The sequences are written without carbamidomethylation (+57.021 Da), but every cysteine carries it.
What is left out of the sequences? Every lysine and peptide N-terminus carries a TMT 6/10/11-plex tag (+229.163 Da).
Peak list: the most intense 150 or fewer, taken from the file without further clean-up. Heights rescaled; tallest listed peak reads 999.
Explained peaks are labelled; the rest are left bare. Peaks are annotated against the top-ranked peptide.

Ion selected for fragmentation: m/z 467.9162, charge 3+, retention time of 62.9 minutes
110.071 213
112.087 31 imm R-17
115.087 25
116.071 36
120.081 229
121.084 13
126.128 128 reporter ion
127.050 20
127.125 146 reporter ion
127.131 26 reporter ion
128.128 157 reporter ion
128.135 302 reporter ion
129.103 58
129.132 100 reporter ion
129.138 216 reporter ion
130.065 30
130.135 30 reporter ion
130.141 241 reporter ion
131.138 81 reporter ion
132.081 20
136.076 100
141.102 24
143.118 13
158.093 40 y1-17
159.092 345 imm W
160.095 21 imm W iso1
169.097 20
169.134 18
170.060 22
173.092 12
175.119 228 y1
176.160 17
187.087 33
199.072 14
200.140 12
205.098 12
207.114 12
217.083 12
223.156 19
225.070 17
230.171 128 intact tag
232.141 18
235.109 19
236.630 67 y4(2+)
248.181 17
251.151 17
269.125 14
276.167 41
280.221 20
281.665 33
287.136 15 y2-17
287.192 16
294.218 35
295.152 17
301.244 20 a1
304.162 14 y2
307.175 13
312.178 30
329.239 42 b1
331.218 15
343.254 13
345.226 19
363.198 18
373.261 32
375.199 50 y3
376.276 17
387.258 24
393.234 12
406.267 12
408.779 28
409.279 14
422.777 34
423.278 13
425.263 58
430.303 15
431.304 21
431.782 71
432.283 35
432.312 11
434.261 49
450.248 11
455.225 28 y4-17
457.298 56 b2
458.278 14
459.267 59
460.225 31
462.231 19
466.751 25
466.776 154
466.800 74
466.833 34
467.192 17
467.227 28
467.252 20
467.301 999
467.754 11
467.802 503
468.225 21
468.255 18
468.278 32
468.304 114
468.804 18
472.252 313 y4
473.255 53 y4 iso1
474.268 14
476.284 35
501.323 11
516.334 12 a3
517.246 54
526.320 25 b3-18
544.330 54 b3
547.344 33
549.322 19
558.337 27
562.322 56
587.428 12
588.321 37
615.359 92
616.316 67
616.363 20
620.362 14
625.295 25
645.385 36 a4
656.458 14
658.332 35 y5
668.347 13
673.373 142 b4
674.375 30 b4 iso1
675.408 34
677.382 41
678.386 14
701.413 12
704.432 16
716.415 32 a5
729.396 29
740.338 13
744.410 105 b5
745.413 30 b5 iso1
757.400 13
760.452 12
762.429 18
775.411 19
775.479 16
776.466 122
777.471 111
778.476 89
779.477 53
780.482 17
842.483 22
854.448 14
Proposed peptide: VQSEAWPAER
Probability correct: 99%
Elemental formula: C59[13C]4H97N16[15N]O19
Precursor mass error: +1.2 ppm
Backbone bonds with an ion: 9 of 9
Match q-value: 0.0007
Protein: Probable 2-phosphosulfolactate phosphatase (comB, Q31K00)
Position in protein: 65-74
Organism: Synechococcus elongatus

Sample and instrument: Biological source: Synechococcus elongatus PCC 7942 = FACHB-805. The digest was prepared with trypsin. Spectra were recorded on Orbitrap Fusion Lumos using HCD fragmentation.